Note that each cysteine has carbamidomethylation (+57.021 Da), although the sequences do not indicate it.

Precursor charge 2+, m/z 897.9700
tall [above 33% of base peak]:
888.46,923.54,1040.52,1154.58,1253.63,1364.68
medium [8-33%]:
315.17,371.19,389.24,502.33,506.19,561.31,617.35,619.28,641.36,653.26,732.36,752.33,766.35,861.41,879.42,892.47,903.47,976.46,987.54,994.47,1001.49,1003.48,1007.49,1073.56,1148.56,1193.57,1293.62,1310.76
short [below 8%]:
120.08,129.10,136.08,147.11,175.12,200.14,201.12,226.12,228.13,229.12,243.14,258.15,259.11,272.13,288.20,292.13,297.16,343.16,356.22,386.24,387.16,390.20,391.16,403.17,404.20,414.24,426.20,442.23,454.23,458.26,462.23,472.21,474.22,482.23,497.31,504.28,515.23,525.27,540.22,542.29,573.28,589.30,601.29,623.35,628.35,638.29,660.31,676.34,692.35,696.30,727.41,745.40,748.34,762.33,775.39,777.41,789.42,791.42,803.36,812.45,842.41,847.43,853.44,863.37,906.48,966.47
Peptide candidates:
  AKDVQVFDFQDILEK | secure, 99%
Calculated mass: 1793.9200 Da; Precursor error: +3.1 ppm; Share of listed intensity explained: 39%; Bond coverage: 12 of 14; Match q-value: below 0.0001; Stretches of unproven order: A1-K2, L13-E14
Explained peaks: 120.08 is F immonium; 129.10 is y1-H2O; 147.11 is y1; 200.14 is b2; 258.15 is y2-H2O; 297.16 is b3-H2O; 315.17 is b3; 343.16 is internal DVQ; 356.22 is internal ILE; 386.24 is a4; 389.24 is y3; 391.16 is internal DFQ; 414.24 is b4; 442.23 is internal DVQV; 502.33 is y4; 506.19 is internal DFQD; 525.27 is b5-NH3; 542.29 is b5; 617.35 is y5; 623.35 is b6-H2O; 641.36 is b6; 727.41 is y6-H2O; 732.36 is y12-NH3(2+); 745.40 is y6; 853.44 is y14-H2O(2+); 892.47 is y7; 903.47 is b8; 1007.49 is y8; 1154.58 is y9; 1253.63 is y10; 1293.62 is b11; 1364.68 is y11-NH3
Likely interfering peptide: EFQQYLPVVMGPLM[Oxidation]K, charge 2, m/z 898.47; its peaks: 561.31 is y5; 692.35 is y6; 696.30 is b5; 791.42 is y7; 987.54 is y9

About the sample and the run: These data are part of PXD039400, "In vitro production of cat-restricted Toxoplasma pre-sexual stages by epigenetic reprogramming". Species listed for the study: Homo sapiens and Toxoplasma gondii RH. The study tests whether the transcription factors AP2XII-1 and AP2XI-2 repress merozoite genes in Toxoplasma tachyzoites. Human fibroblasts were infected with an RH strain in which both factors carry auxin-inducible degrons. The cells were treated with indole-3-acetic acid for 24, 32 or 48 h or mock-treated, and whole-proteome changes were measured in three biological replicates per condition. Recorded for this sample: strain: RH AP2XII-1 mAID / AP2XI-2 mAID; material: infected human foreskin fibroblast cells; genotype: AP2XII-1 and AP2XI-2 conditional double knockdown (auxin-inducible degron); treatment: indole-3-acetic acid (AP2 depletion); time: 48 h; medium: DMEM with 10% fetal bovine serum. Enzyme: trypsin. Instrument of acquisition: Q Exactive HF.